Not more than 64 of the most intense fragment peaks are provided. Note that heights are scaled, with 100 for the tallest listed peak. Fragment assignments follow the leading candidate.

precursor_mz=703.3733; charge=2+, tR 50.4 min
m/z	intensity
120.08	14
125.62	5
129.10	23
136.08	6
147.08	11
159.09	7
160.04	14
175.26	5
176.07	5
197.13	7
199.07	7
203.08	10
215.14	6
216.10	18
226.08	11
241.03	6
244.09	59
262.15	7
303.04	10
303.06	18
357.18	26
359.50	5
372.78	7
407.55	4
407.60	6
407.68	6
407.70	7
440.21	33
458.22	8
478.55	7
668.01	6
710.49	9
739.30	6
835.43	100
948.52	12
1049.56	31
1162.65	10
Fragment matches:
F immonium 120.08
int. PV 197.13
int. IT 215.14
a2 216.10
b2-H2O 226.08
b2 244.09
y2 262.15
b3 357.18
b4-H2O 440.21
b4 458.22
y7 835.43
y8 948.52
y9 1049.56
y10 1162.65
Peptide matches:
* NEITIPVTFESR (very likely, 90%)
Molecular formula: C62H100N16O21; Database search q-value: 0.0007; Order not fixed by the main ion series: N1-E2, P6-E10, S11-R12

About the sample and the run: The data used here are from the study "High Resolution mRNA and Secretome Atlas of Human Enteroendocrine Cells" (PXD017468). Sample: Homo sapiens. Proteins were subjected to digestion with trypsin. Instrument and fragmentation method: Q Exactive HF, HCD.